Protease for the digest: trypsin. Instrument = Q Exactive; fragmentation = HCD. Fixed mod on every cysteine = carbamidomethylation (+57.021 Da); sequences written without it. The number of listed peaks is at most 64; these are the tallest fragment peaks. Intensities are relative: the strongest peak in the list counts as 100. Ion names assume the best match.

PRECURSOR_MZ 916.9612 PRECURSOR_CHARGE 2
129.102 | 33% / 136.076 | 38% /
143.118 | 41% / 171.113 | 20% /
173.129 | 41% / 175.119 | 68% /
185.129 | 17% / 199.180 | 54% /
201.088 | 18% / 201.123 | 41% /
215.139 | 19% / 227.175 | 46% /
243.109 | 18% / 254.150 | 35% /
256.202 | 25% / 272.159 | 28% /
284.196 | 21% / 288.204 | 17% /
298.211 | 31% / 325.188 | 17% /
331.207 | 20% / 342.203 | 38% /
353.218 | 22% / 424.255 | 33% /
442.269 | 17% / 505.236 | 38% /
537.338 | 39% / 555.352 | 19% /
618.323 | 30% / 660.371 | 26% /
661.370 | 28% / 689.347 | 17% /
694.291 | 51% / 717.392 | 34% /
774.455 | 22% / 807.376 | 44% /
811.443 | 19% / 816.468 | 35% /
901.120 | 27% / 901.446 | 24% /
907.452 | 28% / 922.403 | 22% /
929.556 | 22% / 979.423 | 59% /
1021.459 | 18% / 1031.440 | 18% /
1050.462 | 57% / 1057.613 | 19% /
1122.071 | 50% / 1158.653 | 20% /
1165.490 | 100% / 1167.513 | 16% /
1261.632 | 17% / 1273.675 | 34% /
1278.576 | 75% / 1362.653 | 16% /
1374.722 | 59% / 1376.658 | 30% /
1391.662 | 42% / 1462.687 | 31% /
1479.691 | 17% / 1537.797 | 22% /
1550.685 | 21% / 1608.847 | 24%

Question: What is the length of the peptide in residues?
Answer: 19 residues.

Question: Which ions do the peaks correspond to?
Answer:
175.119,y1+ +R
694.291,y7+
807.376,y8+ +I
922.403,y9+ +D
979.423,y10+ +G
1050.462,y11+ +A
1165.490,y12+ +D
1278.576,y13+ +L
1391.662,y14+ +L
1462.687,y15+ +A
171.113,b2+ +GL
272.159,b3+ +T
442.269,b5+ +VA
555.352,b6+ +L
254.150,b3-H2O+
353.218,b4-H2O+
424.255,b5-H2O+
537.338,b6-H2O+
143.118,a2+
284.196,internal VAL
298.211,internal ALL
342.203,internal LLD

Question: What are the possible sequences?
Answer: GLTVALLDAGDIGGGTSCR (0.99)

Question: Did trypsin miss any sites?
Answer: It has none.

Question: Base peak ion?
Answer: Assignment for m/z 1165.490: y12+, i.e. the last 12 residues (DAGDIGGGTSCR), charge 1+.

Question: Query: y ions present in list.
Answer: y1, y7, y8, y9, y10, y11, y12, y13, y14 and y15.